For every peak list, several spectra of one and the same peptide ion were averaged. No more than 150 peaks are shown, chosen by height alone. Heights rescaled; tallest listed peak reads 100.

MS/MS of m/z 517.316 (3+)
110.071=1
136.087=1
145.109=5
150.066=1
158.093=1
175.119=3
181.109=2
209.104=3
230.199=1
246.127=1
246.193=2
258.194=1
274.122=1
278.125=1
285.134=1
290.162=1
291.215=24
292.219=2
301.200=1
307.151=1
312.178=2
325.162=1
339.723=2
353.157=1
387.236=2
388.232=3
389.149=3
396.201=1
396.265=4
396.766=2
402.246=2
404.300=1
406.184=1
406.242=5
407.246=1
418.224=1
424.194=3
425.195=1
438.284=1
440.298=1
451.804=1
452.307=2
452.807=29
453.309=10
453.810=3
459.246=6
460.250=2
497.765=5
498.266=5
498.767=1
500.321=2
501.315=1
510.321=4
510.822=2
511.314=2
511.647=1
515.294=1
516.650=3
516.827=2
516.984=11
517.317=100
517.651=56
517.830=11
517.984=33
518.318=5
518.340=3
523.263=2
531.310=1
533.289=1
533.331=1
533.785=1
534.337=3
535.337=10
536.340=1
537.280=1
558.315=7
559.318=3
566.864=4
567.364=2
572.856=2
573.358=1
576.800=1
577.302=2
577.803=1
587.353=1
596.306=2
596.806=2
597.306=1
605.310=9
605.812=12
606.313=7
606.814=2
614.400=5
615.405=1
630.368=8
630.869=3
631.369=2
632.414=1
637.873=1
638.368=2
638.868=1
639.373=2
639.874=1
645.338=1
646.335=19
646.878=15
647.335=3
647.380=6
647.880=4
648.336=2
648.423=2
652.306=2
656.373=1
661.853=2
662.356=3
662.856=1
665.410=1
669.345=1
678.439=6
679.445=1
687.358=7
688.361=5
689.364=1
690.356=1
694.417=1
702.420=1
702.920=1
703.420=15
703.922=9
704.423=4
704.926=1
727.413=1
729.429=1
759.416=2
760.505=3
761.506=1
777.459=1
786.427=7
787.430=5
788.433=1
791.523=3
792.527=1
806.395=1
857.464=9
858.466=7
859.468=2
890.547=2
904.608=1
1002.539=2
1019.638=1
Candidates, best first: {"(+144.10)-IC(+57.02)LDILK(+144.10)DK(+144.10)": "near certain"}
Modified residues: an iTRAQ 4-plex tag on the N-terminus, carbamidomethylation on C2, an iTRAQ 4-plex tag on K7 and an iTRAQ 4-plex tag on K9
Formula: C61[13C]9H124N15[15N]3O18S
Share of listed intensity explained: 60%
Order not shown by the fragments: none
Fragment ions: [(145.109, "tag ion"), (230.199, "a1+"), (246.127, "internal-C(+57.02)L-CO"), (258.194, "b1+"), (274.122, "internal-C(+57.02)L"), (291.215, "y1+"), (292.219, "y1+ 13C"), (339.723, "y3++"), (388.232, "y2-H2O+"), (389.149, "internal-C(+57.02)LD"), (396.265, "y4++"), (396.766, "y4++ 13C"), (406.242, "y2+"), (407.246, "y2+ 13C"), (418.224, "b2+"), (452.807, "y5++"), (453.309, "y5++ 13C"), (453.810, "y5++ 13C2"), (501.315, "y6-H2O++"), (510.321, "y6++"), (510.822, "y6++ 13C"), (511.314, "prec-H2O+++"), (511.647, "prec-H2O+++ 13C"), (517.317, "prec+++"), (517.651, "prec+++ 13C"), (517.984, "prec+++ 13C2"), (518.318, "prec+++ 13C3"), (531.310, "b3+"), (566.864, "y7++"), (567.364, "y7++ 13C"), (572.856, "b7++"), (573.358, "b7++ 13C"), (614.400, "internal-DILK(+144.10)"), (615.405, "internal-DILK(+144.10) 13C"), (630.368, "b8++"), (630.869, "b8++ 13C"), (631.369, "b8++ 13C2"), (637.873, "y8-H2O++"), (638.368, "y8-NH3++"), (638.868, "y8-NH3++ 13C"), (646.335, "b4+"), (646.878, "y8++"), (647.335, "b4+ 13C"), (647.380, "y8++ 13C"), (647.880, "y8++ 13C2"), (648.336, "b4+ 13C2"), (678.439, "y3+"), (679.445, "y3+ 13C"), (759.416, "b5+"), (791.523, "y4+"), (792.527, "y4+ 13C"), (904.608, "y5+"), (1019.638, "y6+")]

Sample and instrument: This one is from Plasmodium falciparum. Precursor fragmentation: HCD.